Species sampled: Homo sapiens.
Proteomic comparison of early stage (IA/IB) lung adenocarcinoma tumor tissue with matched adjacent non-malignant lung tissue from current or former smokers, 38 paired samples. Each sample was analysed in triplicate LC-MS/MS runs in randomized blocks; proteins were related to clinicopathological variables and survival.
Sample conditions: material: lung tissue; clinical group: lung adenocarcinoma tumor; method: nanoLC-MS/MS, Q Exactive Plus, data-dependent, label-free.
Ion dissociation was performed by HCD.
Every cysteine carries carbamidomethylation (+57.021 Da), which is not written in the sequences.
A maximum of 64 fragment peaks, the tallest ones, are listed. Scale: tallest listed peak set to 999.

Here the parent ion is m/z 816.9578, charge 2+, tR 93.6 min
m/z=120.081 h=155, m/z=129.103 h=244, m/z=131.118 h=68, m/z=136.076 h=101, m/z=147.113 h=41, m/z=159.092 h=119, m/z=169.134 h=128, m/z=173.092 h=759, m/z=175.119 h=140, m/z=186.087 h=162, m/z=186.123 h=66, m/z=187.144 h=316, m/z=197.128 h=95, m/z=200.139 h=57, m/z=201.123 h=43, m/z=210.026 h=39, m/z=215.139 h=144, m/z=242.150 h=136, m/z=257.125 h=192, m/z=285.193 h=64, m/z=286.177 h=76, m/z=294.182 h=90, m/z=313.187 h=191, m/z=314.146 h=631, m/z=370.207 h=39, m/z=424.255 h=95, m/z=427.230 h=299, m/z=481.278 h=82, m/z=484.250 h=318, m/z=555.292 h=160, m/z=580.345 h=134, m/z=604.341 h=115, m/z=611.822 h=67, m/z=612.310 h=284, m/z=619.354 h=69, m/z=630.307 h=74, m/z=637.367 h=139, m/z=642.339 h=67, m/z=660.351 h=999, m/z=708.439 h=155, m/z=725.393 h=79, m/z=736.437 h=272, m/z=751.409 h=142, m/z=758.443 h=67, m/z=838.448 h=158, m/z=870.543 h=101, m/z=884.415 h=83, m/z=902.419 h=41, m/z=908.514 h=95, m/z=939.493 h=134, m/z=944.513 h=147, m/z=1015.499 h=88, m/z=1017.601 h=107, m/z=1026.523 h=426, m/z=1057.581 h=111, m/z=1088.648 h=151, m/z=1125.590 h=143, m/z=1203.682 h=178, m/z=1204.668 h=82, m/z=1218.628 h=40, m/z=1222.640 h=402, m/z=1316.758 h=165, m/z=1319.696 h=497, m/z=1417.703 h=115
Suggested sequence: SLLPPVSTSFTTGGLR (probable, 90%)
PTMs: none
Molecular formula: C73H121N19O23
Mass error: +7.8 ppm
Share of listed intensity explained: 32%
From protein: Tenascin-X (TNXB, P22105)
Assignments: 660.35 y13++; 1319.70 y13+; 1026.52 y10+; 1222.64 y12+; 838.45 y8+; 120.08 immonium F; 1125.59 y11+; 751.41 y7+; 175.12 y1+; 939.49 y9+; 604.34 y6+; 294.18 internal PPV; 611.82 y12++; 201.12 b2+